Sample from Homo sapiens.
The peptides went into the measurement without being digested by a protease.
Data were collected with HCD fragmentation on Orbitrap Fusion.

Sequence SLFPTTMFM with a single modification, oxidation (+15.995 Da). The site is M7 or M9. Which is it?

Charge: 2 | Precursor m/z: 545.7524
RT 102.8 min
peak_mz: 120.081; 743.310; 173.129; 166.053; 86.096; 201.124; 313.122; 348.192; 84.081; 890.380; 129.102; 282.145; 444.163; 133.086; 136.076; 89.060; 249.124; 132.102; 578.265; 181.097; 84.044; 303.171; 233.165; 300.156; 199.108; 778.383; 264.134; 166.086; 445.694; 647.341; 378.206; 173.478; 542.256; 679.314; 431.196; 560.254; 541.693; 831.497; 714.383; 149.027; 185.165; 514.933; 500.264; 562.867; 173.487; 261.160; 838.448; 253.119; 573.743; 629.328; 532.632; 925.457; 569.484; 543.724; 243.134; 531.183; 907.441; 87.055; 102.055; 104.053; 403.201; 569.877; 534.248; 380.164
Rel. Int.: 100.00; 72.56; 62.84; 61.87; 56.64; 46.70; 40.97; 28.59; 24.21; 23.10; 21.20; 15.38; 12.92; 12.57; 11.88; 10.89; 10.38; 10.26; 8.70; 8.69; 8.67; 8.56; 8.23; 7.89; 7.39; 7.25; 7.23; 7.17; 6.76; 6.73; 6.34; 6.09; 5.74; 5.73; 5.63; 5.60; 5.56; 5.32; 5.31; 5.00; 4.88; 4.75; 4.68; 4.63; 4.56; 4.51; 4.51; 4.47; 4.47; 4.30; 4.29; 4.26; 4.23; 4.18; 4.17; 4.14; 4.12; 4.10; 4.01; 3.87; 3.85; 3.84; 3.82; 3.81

SLFPTTMFM(+15.99), modified at M9. The ion evidence from y1+ at 166.053, y2+ at 313.122 and b7+ at 778.383 matches a modified M9 and not a modification on M7.

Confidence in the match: 99%
Peak labels: 166.053 [y1+] | 313.122 [y2+] | 444.163 [y3+] | 743.310 [y6+] | 890.380 [y7+] | 201.124 [b2+] | 348.192 [b3+] | 647.341 [b6+] | 778.383 [b7+] | 925.457 [b8+] | 102.055 [y1-CH4SO+] | 249.124 [y2-CH4SO+] | 380.164 [y3-CH4SO+] | 679.314 [y6-CH4SO+] | 629.328 [b6-H2O+] | 907.441 [b8-H2O+] | 173.129 [a2+] | 181.097 [int(PT-H2O)] | 199.108 [int(PT)] | 233.165 [int(LF-CO)] | 261.160 [int(LF)] | 282.145 [int(PTT-H2O)] | 300.156 [int(PTT)] | 431.196 [int(PTTM)] | 578.265 [int(PTTMF)] | 86.096 [imm. L/I] | 104.053 [imm. M] | 120.081 [imm. F]